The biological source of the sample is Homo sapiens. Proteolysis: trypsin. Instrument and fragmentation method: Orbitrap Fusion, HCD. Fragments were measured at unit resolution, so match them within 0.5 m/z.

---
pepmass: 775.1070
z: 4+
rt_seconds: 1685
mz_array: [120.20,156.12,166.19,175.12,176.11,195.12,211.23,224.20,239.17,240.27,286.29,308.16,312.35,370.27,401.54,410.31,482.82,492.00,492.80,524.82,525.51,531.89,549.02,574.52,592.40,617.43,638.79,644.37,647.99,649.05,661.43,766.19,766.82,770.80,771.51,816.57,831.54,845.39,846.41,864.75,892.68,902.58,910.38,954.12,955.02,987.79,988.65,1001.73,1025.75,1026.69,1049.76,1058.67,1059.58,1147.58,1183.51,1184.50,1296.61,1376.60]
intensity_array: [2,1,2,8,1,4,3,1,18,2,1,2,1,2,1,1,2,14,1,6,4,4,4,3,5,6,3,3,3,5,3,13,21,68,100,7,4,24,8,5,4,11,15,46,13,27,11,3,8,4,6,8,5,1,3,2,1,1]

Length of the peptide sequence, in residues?
The peptide has 30 residues.

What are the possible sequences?
HTMHVGRGGDVFGDTSFLSNHGGSSGSTHR
Match confidence: secure

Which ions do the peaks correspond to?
{"y28^3": 954.12, "y29^3": 987.79, "y9": 845.39, "b2": 239.17, "y27^3": 910.38, "y10^2": 492.00, "y15^2": 766.19, "y18^2": 902.58, "y20^2": 1025.75, "y1": 175.12, "y9 isotope": 846.41, "b20^2": 1058.67, "y16^2": 816.57, "b10^2": 524.82, "y12^2": 592.40, "y13^2": 649.05, "y25^3": 831.54, "y11^2": 549.02, "b11^2": 574.52, "y12": 1183.51, "b19^2": 1001.73, "y6": 644.37, "b12^2": 647.99, "a2": 211.23, "b3": 370.27, "y12 isotope": 1184.50, "y13": 1296.61, "b11": 1147.58}

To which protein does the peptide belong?
Cdc42 effector protein 1 (CDC42EP1, Q00587), residues 47 to 76.